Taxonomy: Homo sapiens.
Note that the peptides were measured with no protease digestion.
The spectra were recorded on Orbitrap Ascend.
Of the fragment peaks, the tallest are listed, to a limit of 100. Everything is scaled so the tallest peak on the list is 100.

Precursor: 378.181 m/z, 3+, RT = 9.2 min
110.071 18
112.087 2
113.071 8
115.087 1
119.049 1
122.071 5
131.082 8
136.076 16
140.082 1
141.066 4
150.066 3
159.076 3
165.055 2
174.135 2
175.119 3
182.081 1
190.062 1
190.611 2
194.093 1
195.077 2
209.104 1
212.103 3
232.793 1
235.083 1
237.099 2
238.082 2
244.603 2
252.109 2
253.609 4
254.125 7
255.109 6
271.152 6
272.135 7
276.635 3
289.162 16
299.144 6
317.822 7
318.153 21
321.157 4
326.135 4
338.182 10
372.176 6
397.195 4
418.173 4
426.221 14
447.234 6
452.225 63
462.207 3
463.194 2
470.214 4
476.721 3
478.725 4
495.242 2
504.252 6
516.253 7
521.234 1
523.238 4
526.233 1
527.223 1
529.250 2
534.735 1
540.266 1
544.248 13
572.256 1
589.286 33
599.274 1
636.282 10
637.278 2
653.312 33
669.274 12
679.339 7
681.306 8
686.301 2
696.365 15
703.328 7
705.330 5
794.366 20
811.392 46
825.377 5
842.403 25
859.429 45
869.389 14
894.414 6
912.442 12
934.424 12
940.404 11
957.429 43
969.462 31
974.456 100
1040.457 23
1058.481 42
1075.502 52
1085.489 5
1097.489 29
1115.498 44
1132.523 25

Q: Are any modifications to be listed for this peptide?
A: No, none to report.

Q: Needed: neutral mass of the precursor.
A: Take the m/z, subtract 1.00728, multiply what remains by 3, and you get 1131.521 Da.

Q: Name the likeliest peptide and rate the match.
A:
- GTDRNHNRY (confidence 99%)

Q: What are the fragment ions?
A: 110.071 = Imm-H; 112.087 = Imm-R-NH3; 131.082 = a2; 136.076 = Imm-Y; 141.066 = b2-H2O; 159.076 = b2; 182.081 = y1; 252.109 = NH internal; 271.152 = RN internal; 272.135 = DR internal; 321.157 = y2-NH3; 338.182 = y2; 372.176 = p-H2O+++; 452.225 = y3; 478.725 = y7-H2O++; 516.253 = a5; 523.238 = DRNH internal; 526.233 = b5-H2O; 527.223 = b5-NH3; 529.250 = y8-H2O++; 544.248 = b5; 572.256 = y4-NH3; 589.286 = y4; 653.312 = a6; 681.306 = b6; 686.301 = y5-NH3; 703.328 = y5; 842.403 = y6-NH3; 859.429 = y6; 934.424 = b8-NH3; 957.429 = y7-NH3; 974.456 = y7; 1058.481 = y8-NH3; 1075.502 = y8; 1132.523 = p

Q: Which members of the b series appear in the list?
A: b2, b5 and b6.